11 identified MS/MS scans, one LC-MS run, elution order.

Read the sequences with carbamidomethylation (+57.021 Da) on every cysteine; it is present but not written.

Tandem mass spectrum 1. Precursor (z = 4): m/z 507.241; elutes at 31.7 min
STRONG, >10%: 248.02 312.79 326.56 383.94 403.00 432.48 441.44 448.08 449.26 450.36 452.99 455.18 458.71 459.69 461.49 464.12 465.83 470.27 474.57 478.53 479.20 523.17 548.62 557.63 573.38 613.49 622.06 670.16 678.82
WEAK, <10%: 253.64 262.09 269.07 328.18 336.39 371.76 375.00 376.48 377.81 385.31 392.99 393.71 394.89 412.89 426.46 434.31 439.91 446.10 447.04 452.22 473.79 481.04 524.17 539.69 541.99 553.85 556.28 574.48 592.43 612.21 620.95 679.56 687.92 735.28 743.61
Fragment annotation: 336.39 -> y5²⁺, 383.94 -> b6²⁺, 523.17 -> b4 or y8²⁺, 556.28 -> b9²⁺, 620.95 -> b10²⁺, 687.92 -> y11²⁺
Suggested sequence: DRNHENESEEDRARRI (confident)
Formula: C78H128N32O32; Source protein: Sterol 24-C-methyltransferase erg6 (erg6, O14321); Position in protein: 53-68

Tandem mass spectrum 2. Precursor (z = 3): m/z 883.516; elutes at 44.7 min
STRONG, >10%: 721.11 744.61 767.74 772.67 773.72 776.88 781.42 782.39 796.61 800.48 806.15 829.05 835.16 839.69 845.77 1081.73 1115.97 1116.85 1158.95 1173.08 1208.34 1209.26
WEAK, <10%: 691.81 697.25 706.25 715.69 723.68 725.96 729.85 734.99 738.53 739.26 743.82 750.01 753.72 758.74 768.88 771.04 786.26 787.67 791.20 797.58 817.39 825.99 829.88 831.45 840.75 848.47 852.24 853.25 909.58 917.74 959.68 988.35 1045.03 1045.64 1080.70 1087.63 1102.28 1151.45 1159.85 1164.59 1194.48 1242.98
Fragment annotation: 772.67 -> y16²⁺ or b14-H2O²⁺, 781.42 -> b14²⁺, 782.39 -> b22³⁺, 806.15 -> b23³⁺, 831.45 -> y9, 835.16 -> b24³⁺, 845.77 -> b15²⁺, 909.58 -> b16²⁺, 959.68 -> y10, 1080.70 -> b20²⁺, 1173.08 -> b22²⁺, 1208.34 -> b23²⁺
Suggested sequence: DQVLSRRLHGKAAEKKTGLAAIASK (confident)
Formula: C114H202N38O34; Source protein: Sterol 24-C-methyltransferase erg6 (erg6, O14321); Position in protein: 12-36

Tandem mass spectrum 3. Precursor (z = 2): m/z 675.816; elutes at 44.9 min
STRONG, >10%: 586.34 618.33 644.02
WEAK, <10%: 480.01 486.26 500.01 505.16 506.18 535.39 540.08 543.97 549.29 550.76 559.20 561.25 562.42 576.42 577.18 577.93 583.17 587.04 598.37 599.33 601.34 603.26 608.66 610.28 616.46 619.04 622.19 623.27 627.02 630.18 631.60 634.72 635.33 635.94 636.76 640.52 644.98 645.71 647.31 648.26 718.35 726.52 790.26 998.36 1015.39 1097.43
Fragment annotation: 543.97 -> b4-NH3, 561.25 -> b4, 562.42 -> b4 iso1, 618.33 -> y10²⁺
Suggested sequence: DRCEQIRGVM[Oxidation]A (confident)
Formula: C52H91N19O19S2; Source protein: Heat shock protein 60, mitochondrial (hsp60, Q09864); Position in protein: 375-385

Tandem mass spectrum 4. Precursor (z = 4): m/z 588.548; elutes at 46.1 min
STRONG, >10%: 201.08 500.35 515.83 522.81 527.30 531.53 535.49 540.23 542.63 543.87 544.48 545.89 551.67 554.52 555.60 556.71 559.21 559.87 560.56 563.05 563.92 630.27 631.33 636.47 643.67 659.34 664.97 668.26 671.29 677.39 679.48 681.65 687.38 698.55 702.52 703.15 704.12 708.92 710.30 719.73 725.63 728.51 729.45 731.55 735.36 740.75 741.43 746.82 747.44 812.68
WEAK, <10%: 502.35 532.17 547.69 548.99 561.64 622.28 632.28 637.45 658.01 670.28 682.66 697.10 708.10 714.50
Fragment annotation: 201.08 -> a2, 563.05 -> b10²⁺, 636.47 -> b11²⁺, 671.29 -> y11²⁺, 710.30 -> b6-H2O or b12²⁺, 728.51 -> y12²⁺ or b6, 740.75 -> b19³⁺, 812.68 -> y14²⁺
Suggested sequence: DLSQRKPANNFM[Oxidation]ATQRCGKL (probable)
Formula: C97H163N33O31S2; Source protein: Uba3-binding protein but2 (but2, P87167); Position in protein: 137-156

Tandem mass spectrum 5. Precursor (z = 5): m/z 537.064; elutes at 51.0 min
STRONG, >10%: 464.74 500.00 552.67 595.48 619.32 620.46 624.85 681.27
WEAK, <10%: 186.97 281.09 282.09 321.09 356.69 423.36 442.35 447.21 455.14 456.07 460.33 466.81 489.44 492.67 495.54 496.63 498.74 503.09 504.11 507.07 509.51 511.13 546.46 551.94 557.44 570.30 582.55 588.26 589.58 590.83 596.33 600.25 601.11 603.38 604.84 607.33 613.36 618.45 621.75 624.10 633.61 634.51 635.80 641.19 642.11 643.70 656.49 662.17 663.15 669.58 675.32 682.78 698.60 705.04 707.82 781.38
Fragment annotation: 186.97 -> b2, 552.67 -> y14³⁺, 595.48 -> y15³⁺, 619.32 -> y16³⁺, 641.19 -> b7, 642.11 -> b7 iso1, 662.17 -> y17³⁺, 681.27 -> b8-NH3 or y18³⁺, 707.82 -> b14²⁺
Suggested sequence: DAPATNAGEAEEEEGWTKIGKGRKH (probable)
Formula: C113H177N35O41; Source protein: Probable RNA-binding protein sce3 (sce3, O14369); Position in protein: 364-388

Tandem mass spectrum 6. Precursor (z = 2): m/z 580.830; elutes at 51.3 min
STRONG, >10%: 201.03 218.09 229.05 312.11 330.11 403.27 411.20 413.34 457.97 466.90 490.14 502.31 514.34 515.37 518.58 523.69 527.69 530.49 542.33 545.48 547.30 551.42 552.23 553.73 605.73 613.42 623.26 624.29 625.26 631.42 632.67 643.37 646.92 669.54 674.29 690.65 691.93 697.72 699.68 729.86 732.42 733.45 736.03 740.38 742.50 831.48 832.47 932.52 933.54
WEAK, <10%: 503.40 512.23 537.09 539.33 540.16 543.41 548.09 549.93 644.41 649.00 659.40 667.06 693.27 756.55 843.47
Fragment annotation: 201.03 -> a2, 218.09 -> y2, 229.05 -> b2, 312.11 -> b3-H2O, 330.11 -> b3, 403.27 -> y4, 411.20 -> b4-H2O, 466.90 -> y9²⁺, 502.31 -> y5, 503.40 -> y5 iso1, 512.23 -> b5-H2O, 523.69 -> y10²⁺, 631.42 -> y6, 659.40 -> b6, 732.42 -> y7, 733.45 -> y7 iso1, 740.38 -> b7-H2O, 831.48 -> y8, 832.47 -> y8 iso1, 932.52 -> y9, 933.54 -> y9 iso1
Suggested sequence: DLTVTEVGKKA (confident)
Formula: C50H89N13O18; Source protein: Large ribosomal subunit protein eL38A (rpl3801, Q9USR7); Position in protein: 64-74

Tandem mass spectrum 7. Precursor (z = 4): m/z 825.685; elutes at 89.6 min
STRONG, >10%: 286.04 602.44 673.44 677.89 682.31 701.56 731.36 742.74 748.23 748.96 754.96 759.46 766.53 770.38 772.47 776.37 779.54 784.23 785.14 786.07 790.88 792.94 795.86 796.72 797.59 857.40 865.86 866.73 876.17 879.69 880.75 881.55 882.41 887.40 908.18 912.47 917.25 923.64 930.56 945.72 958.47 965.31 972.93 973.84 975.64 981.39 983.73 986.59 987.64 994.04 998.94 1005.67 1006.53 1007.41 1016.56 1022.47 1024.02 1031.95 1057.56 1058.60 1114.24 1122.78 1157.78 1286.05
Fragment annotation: 286.04 -> b3, 677.89 -> y17³⁺, 731.36 -> b7, 772.47 -> y20³⁺, 776.37 -> b16-H2O²⁺, 887.40 -> b9, 923.64 -> y25³⁺, 972.93 -> b19²⁺ or y26³⁺, 986.59 -> b10, 1057.56 -> b11, 1058.60 -> b11 iso1, 1157.78 -> y20²⁺
Suggested sequence: DAVVFKAVGVAPDTAKYPNGARWYKQIATY (probable)
Formula: C154H231N39O42; Source protein: Elongation factor 1-beta (tef5, O74173); Position in protein: 34-63

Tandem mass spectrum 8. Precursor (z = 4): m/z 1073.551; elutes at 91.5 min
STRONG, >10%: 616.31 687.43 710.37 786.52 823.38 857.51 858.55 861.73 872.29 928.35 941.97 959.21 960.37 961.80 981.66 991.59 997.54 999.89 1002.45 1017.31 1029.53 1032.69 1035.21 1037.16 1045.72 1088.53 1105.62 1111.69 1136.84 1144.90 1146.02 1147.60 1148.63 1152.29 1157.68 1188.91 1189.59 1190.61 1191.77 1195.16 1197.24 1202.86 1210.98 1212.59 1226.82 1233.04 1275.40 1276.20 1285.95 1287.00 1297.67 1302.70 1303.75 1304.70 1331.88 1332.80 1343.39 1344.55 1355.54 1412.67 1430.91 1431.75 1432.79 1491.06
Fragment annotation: 616.31 -> y5, 687.43 -> y6, 710.37 -> b7, 786.52 -> y7, 823.38 -> b8, 857.51 -> y8, 872.29 -> y16²⁺, 1088.53 -> y10, 1147.60 -> y20²⁺, 1189.59 -> y11, 1190.61 -> y11 iso1, 1212.59 -> y21²⁺, 1275.40 -> b22²⁺, 1285.95 -> y22²⁺, 1302.70 -> y12, 1331.88 -> b23²⁺, 1343.39 -> y23²⁺, 1430.91 -> y13, 1431.75 -> y13 iso1, 1491.06 -> y26²⁺
Suggested sequence: DLSSGHLLHHTLGTHDFEYQMEIAKKLTCAAVAIKRAE (confident)
Formula: C188H300N54O57S2; Source protein: Probable pyruvate decarboxylase Pdc101 (pdc101, Q92345); Position in protein: 111-148

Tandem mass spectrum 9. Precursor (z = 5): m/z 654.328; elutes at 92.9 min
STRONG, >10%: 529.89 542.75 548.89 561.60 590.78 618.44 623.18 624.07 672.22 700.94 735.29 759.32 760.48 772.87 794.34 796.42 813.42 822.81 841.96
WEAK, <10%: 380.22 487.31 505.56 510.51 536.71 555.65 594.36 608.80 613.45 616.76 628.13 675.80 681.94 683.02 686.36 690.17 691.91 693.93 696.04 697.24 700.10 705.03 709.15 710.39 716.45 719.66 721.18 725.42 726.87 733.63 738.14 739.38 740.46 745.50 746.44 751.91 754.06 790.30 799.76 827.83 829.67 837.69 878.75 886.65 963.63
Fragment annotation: 380.22 -> b6²⁺, 548.89 -> y15³⁺, 561.60 -> b16³⁺, 623.18 -> b11²⁺, 672.22 -> b12²⁺ or y12²⁺, 759.32 -> b6, 760.48 -> b6 iso1, 822.81 -> y15²⁺
Suggested sequence: DRPFGWPKGGFPGPQGPFYCGVGTGRVFAR (probable)
Formula: C152H215N43O37S; Source protein: Glutamine synthetase (gln1, Q09179); Position in protein: 145-174

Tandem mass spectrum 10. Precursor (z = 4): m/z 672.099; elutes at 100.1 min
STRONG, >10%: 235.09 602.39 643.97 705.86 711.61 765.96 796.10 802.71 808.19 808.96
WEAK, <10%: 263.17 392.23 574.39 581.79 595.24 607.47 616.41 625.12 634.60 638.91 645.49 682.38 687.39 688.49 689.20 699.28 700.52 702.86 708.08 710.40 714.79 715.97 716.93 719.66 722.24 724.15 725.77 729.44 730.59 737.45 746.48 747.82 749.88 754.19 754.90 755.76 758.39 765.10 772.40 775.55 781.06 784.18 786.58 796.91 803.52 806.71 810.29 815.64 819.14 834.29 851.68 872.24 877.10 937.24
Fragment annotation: 235.09 -> a2, 263.17 -> b2, 392.23 -> b3, 616.41 -> y5, 687.39 -> y6, 688.49 -> y6 iso1, 786.58 -> y7, 796.10 -> b6-H2O, 796.91 -> b6-H2O iso1
Suggested sequence: DFEYQMEIAKKLTCAAVAIKRAE (probable)
Formula: C118H193N31O36S2; Source protein: Probable pyruvate decarboxylase Pdc101 (pdc101, Q92345); Position in protein: 126-148

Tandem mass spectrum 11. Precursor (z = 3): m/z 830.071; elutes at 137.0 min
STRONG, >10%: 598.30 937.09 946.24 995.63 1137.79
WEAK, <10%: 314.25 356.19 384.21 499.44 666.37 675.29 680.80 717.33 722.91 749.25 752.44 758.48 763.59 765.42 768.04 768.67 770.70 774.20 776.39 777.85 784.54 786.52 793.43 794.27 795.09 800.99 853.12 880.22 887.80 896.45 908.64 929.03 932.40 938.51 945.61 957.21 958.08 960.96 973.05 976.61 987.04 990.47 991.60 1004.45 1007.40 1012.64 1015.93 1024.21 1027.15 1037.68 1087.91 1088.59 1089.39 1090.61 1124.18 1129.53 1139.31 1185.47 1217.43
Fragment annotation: 598.30 -> y6, 722.91 -> b12²⁺, 784.54 -> y8, 853.12 -> b14²⁺, 887.80 -> b15-H2O²⁺ or b15-NH3²⁺, 896.45 -> b15²⁺, 937.09 -> b16-H2O²⁺, 946.24 -> b16²⁺, 990.47 -> b8, 995.63 -> b17²⁺, 1024.21 -> b18²⁺, 1087.91 -> b19²⁺, 1089.39 -> b9, 1137.79 -> b20²⁺
Suggested sequence: DIDCDEELVQNLLM[Oxidation]SVVGQVPV (probable)
Formula: C105H174N26O39S2; Source protein: Probable clathrin heavy chain (chc1, Q10161); Position in protein: 818-839

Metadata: The material is from Schizosaccharomyces pombe OY26. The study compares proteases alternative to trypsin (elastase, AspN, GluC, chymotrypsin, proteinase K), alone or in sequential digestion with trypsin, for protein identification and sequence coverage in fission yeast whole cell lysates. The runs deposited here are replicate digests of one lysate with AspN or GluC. Conditions of this sample: strain: oy26; material: whole cell lysate; extract: in-gel digest with AspN. The proteins had been digested by Asp-N. Measured on LTQ Orbitrap Elite (CID). Fragment tolerance: 0.5 m/z.